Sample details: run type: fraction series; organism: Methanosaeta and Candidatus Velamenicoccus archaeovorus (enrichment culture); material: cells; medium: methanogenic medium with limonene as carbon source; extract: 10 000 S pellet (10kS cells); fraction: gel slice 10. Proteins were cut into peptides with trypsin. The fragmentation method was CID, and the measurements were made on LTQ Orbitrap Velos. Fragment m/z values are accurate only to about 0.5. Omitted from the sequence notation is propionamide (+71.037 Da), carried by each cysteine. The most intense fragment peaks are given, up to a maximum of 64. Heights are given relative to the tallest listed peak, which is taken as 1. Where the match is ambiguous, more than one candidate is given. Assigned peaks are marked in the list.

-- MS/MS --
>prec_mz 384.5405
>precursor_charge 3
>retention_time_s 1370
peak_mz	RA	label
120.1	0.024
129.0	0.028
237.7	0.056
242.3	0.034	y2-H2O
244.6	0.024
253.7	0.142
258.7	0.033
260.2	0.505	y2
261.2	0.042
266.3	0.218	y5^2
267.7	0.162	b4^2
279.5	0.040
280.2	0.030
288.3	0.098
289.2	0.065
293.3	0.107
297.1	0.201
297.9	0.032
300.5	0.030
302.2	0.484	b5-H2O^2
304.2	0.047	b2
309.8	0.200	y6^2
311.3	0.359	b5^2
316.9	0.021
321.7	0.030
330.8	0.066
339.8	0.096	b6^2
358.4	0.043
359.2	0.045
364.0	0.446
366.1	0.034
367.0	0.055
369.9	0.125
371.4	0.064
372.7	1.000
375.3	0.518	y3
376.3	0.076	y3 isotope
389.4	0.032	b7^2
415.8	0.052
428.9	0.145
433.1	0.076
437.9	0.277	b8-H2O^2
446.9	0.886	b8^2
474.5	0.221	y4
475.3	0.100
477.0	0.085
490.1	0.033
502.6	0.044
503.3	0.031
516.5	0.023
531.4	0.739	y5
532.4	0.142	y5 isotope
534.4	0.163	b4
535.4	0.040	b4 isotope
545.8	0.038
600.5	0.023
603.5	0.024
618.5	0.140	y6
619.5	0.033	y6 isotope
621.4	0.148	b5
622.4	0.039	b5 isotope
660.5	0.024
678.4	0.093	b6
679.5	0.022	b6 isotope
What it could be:
#1 FRETSGVDLK - 0.99
PTMs: none; Precursor error: +1.2 ppm; Explained intensity: 61%; Backbone bonds with an ion: 6 of 9; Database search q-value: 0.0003